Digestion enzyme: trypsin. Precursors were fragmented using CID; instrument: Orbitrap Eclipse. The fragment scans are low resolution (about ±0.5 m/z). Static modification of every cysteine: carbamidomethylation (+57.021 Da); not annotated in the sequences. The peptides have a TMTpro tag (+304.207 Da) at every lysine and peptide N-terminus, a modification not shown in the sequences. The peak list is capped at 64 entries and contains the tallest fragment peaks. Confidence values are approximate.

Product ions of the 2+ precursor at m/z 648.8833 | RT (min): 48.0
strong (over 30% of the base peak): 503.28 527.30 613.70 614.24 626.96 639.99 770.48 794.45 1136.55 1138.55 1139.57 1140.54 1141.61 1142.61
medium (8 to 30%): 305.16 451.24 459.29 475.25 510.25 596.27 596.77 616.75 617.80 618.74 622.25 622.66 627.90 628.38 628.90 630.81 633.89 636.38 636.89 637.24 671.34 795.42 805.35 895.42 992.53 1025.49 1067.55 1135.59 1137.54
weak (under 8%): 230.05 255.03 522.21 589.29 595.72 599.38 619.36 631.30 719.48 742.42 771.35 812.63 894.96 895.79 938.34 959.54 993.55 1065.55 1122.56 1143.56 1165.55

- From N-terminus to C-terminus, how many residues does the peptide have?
  Residue count: 10.

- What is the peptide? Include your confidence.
  PTPAVPASPR - 99%

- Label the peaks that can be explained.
  639.99  parent-H2O++
770.48  b5
794.45  y8
503.28  b2
527.30  y5
475.25  a2
1025.49  b8
671.34  b4
510.25  y5-NH3
795.42  y8 M+1
895.42  y9
1122.56  b9
771.35  b5 M+1
742.42  a5